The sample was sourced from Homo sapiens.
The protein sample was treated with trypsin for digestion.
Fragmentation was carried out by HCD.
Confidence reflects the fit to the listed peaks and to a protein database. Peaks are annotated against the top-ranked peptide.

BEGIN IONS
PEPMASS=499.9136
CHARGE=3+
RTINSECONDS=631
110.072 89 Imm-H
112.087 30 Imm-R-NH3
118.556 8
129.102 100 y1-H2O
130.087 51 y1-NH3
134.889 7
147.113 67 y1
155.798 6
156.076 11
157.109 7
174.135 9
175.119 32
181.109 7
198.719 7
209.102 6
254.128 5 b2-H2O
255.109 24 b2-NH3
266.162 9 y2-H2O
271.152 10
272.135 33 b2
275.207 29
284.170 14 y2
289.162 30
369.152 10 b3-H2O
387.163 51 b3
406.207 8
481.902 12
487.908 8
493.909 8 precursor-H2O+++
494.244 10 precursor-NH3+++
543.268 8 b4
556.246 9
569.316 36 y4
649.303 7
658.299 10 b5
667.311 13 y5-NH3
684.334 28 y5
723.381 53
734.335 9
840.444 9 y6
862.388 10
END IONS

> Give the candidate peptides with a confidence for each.
DRDRDRDREHK
Estimated confidence: 99%
Close rivals: none in contention

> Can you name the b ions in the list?
b2, b3, b4 and b5.

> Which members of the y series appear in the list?
y1, y2, y4, y5 and y6.